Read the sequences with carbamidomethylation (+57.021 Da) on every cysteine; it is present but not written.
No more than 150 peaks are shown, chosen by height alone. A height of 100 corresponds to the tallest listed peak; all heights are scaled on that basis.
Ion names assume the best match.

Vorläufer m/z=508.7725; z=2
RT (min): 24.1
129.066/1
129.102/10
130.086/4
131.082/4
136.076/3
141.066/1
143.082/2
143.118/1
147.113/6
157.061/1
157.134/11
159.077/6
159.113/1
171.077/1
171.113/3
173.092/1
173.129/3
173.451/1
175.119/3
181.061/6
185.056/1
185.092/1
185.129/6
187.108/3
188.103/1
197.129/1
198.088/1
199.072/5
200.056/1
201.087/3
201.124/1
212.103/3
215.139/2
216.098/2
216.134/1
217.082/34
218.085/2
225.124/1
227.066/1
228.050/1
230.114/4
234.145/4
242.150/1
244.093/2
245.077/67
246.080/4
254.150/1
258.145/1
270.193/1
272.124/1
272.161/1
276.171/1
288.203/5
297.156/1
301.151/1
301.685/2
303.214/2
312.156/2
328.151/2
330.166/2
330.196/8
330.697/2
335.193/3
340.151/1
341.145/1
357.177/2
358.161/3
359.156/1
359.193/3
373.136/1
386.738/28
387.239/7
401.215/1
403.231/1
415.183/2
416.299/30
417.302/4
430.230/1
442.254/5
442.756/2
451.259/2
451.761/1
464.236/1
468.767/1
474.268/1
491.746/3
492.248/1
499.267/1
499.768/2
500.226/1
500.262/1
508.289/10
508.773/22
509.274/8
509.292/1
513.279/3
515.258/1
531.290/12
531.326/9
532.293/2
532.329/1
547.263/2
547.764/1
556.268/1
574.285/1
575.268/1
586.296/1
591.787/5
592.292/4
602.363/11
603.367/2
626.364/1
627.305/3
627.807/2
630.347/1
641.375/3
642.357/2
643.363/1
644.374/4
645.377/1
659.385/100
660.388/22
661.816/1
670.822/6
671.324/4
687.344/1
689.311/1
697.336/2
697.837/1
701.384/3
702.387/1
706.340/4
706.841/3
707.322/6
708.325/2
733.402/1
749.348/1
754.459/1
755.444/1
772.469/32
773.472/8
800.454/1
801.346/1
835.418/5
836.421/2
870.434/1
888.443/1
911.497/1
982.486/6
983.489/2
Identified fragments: 129.07 int(GA), 129.10 y1-18, 130.09 y1-17, 143.12 int(IG-28), 147.11 y1, 171.11 int(IG), 217.08 a2, 218.09 a2 M+1, 227.07 b2-18, 242.15 int(IGA), 244.09 int(GAD), 245.08 b2, 246.08 b2 M+1, 270.19 int(LR), 301.69 y5^2, 303.21 y2, 330.17 a3, 330.20 y6^2, 330.70 y6^2 M+1, 340.15 b3-18, 357.18 int(IGAD), 358.16 b3, 386.74 y7^2, 387.24 y7^2 M+1, 415.18 b4, 416.30 y3, 417.30 y3 M+1, 442.25 y8-18^2, 442.76 y8-18^2 M+1, 451.26 y8^2, 451.76 y8^2 M+1, 499.77 precursor-18^2, 500.26 precursor-17^2, 508.77 precursor^2, 509.27 precursor^2 M+1, 531.33 y4, 532.33 y4 M+1, 602.36 y5, 603.37 y5 M+1, 641.38 y6-18, 642.36 y6-17, 643.36 y6-17 M+1, 659.39 y6, 660.39 y6 M+1, 754.46 y7-18, 755.44 y7-17, 772.47 y7, 773.47 y7 M+1, 870.43 b8
Best match: DEIGADLRK (firm, 99%)
Cleavages seen: 8 of 8
Stretches of unproven order: none

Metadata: The study covers Sulfurospirillum multivorans and Sulfurospirillum cavolei NBRC 109482. Sample conditions: material: cells; extract: crude extract, short SDS gel cleanup. Digestion protease: trypsin. Mass spectrometer: Orbitrap Fusion. Fragmentation method: HCD.